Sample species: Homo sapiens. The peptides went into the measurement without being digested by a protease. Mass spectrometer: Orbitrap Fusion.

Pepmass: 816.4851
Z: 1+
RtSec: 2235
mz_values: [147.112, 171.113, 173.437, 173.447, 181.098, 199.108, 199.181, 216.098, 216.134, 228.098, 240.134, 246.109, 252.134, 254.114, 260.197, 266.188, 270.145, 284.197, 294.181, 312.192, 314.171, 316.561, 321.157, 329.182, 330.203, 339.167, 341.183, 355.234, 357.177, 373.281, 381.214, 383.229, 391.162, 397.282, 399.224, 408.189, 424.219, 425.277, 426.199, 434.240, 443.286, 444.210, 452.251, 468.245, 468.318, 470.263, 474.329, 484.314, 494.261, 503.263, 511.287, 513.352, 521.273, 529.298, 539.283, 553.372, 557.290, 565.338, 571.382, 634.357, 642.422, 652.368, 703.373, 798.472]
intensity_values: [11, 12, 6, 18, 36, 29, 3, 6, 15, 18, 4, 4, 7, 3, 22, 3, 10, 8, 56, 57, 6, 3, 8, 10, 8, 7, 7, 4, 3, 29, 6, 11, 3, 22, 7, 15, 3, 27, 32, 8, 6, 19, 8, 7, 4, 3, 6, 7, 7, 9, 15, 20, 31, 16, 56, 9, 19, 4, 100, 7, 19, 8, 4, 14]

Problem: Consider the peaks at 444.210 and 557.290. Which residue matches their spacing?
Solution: The residue mass of leucine or isoleucine (L/I) is 113.084, which matches the gap of 113.080.

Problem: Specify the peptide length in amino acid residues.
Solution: It contains 8 residues.

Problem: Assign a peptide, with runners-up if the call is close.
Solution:
1) SSAPTLLK (high)

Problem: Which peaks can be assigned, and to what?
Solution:
- 147.112: y1
- 246.109: b3
- 252.134: internal APT-H2O
- 260.197: y2
- 270.145: internal APT
- 294.181: internal PTL-H2O
- 312.192: internal PTL
- 357.177: internal SAPT
- 373.281: y3
- 383.229: internal APTL
- 425.277: internal PTLL
- 426.199: b5-H2O
- 444.210: b5
- 474.329: y4
- 529.298: a6
- 539.283: b6-H2O
- 553.372: y5-H2O
- 557.290: b6
- 571.382: y5
- 642.422: y6
- 652.368: b7-H2O
- 798.472: p-H2O

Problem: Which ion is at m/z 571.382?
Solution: Peak at m/z 571.382, assigned y5: the last 5 residues (PTLLK), charge 1+.